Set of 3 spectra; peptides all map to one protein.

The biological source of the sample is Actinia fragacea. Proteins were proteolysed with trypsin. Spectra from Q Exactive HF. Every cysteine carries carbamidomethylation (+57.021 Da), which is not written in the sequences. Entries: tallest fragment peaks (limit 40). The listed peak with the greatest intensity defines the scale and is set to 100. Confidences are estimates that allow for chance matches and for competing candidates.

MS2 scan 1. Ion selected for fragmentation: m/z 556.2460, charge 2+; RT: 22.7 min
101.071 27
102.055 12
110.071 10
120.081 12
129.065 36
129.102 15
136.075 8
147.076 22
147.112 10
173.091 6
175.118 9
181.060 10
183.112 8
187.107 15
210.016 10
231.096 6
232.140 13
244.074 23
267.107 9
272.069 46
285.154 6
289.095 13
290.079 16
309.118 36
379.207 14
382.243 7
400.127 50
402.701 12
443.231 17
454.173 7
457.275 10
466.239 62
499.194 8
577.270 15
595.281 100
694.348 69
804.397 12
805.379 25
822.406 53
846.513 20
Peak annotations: immonium Q = 101.071; a1+ = 102.055; immonium F = 120.081; y1+ = 175.118; y2+ = 232.140; b2-H2O+ = 272.069; int(CQ) = 289.095; b2+ = 290.079; y3+ = 379.207; b3-H2O+ = 400.127; y7-H2O++ = 402.701; y4+ = 466.239; b4-H2O+ = 499.194; y5-H2O+ = 577.270; y5+ = 595.281; y6+ = 694.348; y7-H2O+ = 804.397; y7-NH3+ = 805.379; y7+ = 822.406
Top hit: ECQVESFGR
Confidence: very strong
Not ruled out: none close

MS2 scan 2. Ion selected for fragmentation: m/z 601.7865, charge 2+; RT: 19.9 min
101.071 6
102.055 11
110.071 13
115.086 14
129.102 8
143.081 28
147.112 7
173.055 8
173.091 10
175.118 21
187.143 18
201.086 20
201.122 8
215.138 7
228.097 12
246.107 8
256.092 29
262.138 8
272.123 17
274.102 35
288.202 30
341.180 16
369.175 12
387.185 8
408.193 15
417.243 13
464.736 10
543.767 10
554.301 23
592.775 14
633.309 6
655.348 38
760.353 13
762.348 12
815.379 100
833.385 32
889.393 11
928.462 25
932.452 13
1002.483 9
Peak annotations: immonium E = 102.055; a2+ = 173.091; y1+ = 175.118; b2+ = 201.086; y2+ = 288.202; y3+ = 417.243; parent-H2O++ = 592.775; y6+ = 760.353; y7+ = 889.393; y8+ = 1002.483
Top hit: AELENDNEIR
Confidence: very strong
Not ruled out: none close

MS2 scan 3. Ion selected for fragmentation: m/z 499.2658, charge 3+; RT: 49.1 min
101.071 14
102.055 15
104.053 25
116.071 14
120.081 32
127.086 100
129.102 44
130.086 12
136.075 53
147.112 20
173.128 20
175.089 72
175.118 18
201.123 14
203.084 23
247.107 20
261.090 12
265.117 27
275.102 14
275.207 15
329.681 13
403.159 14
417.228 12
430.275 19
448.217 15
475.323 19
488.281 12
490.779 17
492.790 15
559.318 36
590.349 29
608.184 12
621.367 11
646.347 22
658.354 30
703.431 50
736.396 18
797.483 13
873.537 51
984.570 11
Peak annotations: immonium Q = 101.071; immonium E = 102.055; immonium M = 104.053; y1-H2O+ = 129.102; y1-NH3+ = 130.086; immonium Y = 136.075; y1+ = 147.112; int(SL-CO) = 173.128; a2+ = 175.089; int(SL) = 201.123; b2+ = 203.084; int(ME) = 261.090; y2+ = 275.207; y4+ = 475.323; y9-NH3++ = 492.790; y5+ = 590.349; y6+ = 703.431; y8+ = 873.537; y9-NH3+ = 984.570
Top hit: AMEYQGIIDSLKK
Confidence: very strong
Not ruled out: none close

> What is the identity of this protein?
Major antigen-like (LOC116302483, A0A6P8IMP2, Actinia tenebrosa).